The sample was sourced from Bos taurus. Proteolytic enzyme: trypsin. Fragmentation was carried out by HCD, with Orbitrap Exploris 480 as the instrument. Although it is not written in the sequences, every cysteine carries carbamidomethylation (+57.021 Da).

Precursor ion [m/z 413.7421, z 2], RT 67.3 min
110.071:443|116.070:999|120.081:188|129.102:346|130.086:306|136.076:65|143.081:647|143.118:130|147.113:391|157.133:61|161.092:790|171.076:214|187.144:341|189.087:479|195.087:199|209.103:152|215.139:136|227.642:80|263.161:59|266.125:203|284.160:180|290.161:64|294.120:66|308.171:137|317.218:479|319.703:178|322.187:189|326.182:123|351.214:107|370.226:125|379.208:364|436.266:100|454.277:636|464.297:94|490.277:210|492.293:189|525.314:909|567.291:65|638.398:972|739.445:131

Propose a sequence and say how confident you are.
- STLAHGLK (confidence 99%)

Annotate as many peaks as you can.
[(110.071, "imm H"), (129.102, "y1-H2O+"), (130.086, "y1-NH3+"), (147.113, "y1+"), (161.092, "a2+"), (171.076, "b2-H2O+"), (187.144, "int. TL-CO"), (189.087, "b2+"), (195.087, "int. HG"), (209.103, "int. AH"), (215.139, "int. TL"), (227.642, "y4++"), (263.161, "y5++"), (266.125, "int. AHG"), (284.160, "b3-H2O+"), (308.171, "int. HGL"), (317.218, "y3+"), (319.703, "y6++"), (322.187, "int. LAH"), (370.226, "y7++"), (379.208, "int. LAHG"), (436.266, "y4-H2O+"), (454.277, "y4+"), (525.314, "y5+"), (567.291, "b6+"), (638.398, "y6+"), (739.445, "y7+")]

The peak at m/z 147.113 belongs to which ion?
m/z 147.113 is y1+: the last residue (K), charge 1+.

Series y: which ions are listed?
y1, y3, y4, y5, y6 and y7.